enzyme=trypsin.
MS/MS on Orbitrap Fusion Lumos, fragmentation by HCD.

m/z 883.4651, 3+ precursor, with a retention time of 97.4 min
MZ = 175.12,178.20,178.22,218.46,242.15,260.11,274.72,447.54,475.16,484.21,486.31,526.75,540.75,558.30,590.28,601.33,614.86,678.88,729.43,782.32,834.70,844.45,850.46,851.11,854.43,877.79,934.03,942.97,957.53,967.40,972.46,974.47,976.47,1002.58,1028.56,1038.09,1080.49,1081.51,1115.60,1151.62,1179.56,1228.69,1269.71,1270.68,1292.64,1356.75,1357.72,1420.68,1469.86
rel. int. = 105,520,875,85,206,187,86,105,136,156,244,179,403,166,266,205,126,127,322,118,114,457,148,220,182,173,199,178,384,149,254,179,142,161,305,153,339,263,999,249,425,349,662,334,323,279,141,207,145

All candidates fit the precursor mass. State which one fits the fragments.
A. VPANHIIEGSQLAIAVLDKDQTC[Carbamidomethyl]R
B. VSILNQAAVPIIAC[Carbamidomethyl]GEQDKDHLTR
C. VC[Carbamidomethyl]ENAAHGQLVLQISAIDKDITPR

Choice C (VC[Carbamidomethyl]ENAAHGQLVLQISAIDKDITPR).

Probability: 99%
Assigned peaks: 175.12 = y1, 242.15 = int QL, 260.11 = b2, 484.21 = b9 2+, 486.31 = y4, 540.75 = b10 2+, 558.30 = y10 2+, 590.28 = b11 2+, 601.33 = y5, 614.86 = y11 2+, 678.88 = y12 2+, 729.43 = y6, 782.32 = b7, 844.45 = y7, 877.79 = precursor-NH3 3+, 934.03 = y17 2+, 957.53 = y8, 967.40 = b9, 1002.58 = y18 2+, 1028.56 = y9, 1038.09 = y19 2+, 1080.49 = b10, 1115.60 = y10, 1179.56 = b11, 1228.69 = y11, 1292.64 = b12, 1356.75 = y12